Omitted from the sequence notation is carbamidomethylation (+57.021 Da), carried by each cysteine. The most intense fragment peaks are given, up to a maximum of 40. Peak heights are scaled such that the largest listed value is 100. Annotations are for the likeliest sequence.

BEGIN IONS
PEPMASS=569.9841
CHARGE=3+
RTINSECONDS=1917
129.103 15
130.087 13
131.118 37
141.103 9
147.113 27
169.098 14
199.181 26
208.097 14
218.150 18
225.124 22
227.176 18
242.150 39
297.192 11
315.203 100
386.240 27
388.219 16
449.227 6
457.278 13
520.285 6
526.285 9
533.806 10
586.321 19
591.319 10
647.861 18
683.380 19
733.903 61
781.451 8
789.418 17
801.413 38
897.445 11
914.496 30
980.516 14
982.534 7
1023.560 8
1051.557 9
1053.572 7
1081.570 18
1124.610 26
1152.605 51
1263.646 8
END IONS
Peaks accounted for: 129.103 = y1-H2O, 130.087 = y1-NH3, 141.103 = internal AP-CO, 147.113 = y1, 169.098 = internal AP, 218.150 = y2, 225.124 = b2-NH3, 242.150 = b2, 297.192 = y3-H2O, 315.203 = y3, 386.240 = y4, 457.278 = y5, 533.806 = y10++, 591.319 = y11++, 647.861 = y12++, 683.380 = y13++, 733.903 = y14++, 781.451 = y8, 789.418 = y15-NH3++
Candidates:
- LQTALDREPNIAAPAK	99%
Mods: none
Precursor mass error: -0.6 ppm
Share of listed intensity explained: 54%
Bonds covered: 11 of 15
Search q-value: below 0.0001
Protein match: Acetyltransferase component of pyruvate dehydrogenase complex (FUG_LOCUS416559, A0A2H3GBH7)
Position in protein: 168-183
Stretches of unproven order: L1-Q2, R7-E8, P9-I11
Likely also present: ILIGSAPTPSGK (2+, m/z 570.83): 227.176 = b2, 388.219 = y4, 586.321 = y6, 801.413 = y9, 914.496 = y10

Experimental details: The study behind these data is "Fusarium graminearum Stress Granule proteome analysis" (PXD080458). Sample species: Fusarium graminearum. Sample conditions: extract: stress granule-enriched fraction. Digest: trypsin. Acquisition instrument: Q Exactive.